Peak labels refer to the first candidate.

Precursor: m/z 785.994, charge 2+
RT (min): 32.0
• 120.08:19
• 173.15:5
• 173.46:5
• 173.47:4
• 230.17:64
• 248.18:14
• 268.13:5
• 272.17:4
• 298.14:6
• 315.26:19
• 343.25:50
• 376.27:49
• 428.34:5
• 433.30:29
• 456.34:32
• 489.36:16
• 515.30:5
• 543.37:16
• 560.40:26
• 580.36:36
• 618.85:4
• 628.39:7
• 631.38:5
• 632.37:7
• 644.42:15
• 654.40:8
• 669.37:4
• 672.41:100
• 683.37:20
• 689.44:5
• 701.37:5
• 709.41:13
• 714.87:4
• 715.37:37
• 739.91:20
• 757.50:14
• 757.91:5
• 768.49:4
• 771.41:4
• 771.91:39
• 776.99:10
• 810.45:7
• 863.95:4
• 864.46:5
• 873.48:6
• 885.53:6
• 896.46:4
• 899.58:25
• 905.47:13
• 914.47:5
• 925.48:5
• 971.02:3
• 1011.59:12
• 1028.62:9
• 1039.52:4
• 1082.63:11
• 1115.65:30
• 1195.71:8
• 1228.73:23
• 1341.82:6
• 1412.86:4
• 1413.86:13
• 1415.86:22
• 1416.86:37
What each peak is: 672.41 = b4; 230.17 = tag ion; 343.25 = b1; 376.27 = y1; 456.34 = b2; 1115.65 = y8; 560.40 = y3; 899.58 = y6; 1228.73 = y9; 315.26 = a1; 489.36 = y2; 543.37 = b3; 644.42 = a4; 1011.59 = b7; 1082.63 = b8; 776.99 = precursor-18(2+); 1028.62 = y7; 654.40 = b4-18; 1195.71 = b9; 298.14 = internal-PEA; 689.44 = y4; 428.34 = a2; 768.49 = y5-18
Leading candidate: [+229.1629]-LLSEIPEALK[+229.1629] (99%)
Elemental formula: C67[13C]8H129N13[15N]2O20
Calculated mass: 1569.9747 Da
Intensity explained: 54%
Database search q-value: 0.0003
Organism: Chaetomium thermophilum
Measured neutral mass: 1569.973 Da
Order not shown by the fragments: I5-P6

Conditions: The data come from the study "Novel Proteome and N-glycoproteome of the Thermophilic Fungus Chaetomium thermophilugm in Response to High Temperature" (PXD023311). Species of origin: Thermochaetoides thermophila. Sample conditions: strain: CGMCC 3.17990; material: mycelium; medium: CCM medium; time: 3 days growth; temperature: 30, 50 and 55 °C mixed in one TMT set; fraction: 6. The protein sample was treated with trypsin for digestion. The instrument was Q Exactive Plus, and the fragmentation method was HCD.